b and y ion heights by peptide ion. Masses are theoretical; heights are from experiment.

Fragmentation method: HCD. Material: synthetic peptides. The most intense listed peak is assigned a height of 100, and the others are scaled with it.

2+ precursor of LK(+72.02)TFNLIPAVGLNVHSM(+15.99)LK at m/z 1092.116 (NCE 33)
147.113: 20 (y1)
314.207: 88 (b2)
415.255: 49 (b3)
631.323: 27 (y5)
789.451: 72 (b6)
1281.698: 100 (y12)

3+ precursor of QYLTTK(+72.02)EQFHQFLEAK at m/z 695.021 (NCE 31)
147.113: 67 (y1)
218.150: 100 (y2)
292.129: 26 (b2)
347.193: 30 (y3)
405.213: 16 (b3)
436.735: 11 (y7²⁺)
468.737: 4 (b7²⁺)
510.269: 10 (y8²⁺)
574.298: 7 (y9²⁺)
606.301: 3 (b9²⁺)
607.345: 27 (y5)
638.820: 5 (y10²⁺)
674.830: 3 (b10²⁺)
735.404: 30 (y6)
738.878: 55 (y11²⁺)
789.402: 54 (y12²⁺)
807.425: 3 (b6)
839.925: 51 (y13²⁺)
868.936: 2 (b13²⁺)
872.462: 37 (y7)
896.467: 40 (y14²⁺)
936.467: 2 (b7)
1019.531: 27 (y8)
1276.632: 16 (y10)
1476.748: 5 (y11)
1577.796: 2 (y12)

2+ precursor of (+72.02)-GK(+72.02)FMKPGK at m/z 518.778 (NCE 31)
130.050: 7 (b1)
147.113: 22 (y1)
204.134: 17 (y2)
301.187: 100 (y3)
330.166: 80 (b2)
354.199: 10 (y6²⁺)
368.689: 1 (b5²⁺)
417.215: 2 (b6²⁺)
429.282: 27 (y4)
454.257: 17 (y7²⁺)
477.234: 37 (b3)
560.323: 33 (y5)
608.275: 1 (b4)
707.391: 62 (y6)
736.370: 4 (b5)
833.423: 2 (b6)
890.444: 1 (b7)
907.507: 4 (y7)

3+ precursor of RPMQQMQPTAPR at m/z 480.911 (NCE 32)
172.108: 2 (y3²⁺)
175.119: 26 (y1)
254.161: 11 (b2)
257.134: 8 (b4²⁺)
271.158: 13 (y5²⁺)
272.172: 8 (y2)
321.163: 8 (b5²⁺)
343.209: 5 (y3)
385.202: 10 (b3)
386.683: 4 (b6²⁺)
400.708: 1 (y7²⁺)
444.257: 7 (y4)
450.713: 3 (b7²⁺)
499.239: 2 (b8²⁺)
513.260: 14 (b4)
541.309: 100 (y5)
585.281: 1 (b10²⁺)
641.319: 45 (b5)
669.368: 12 (y6)
772.359: 16 (b6)
800.408: 5 (y7)
900.418: 4 (b7)
1098.518: 1 (b9)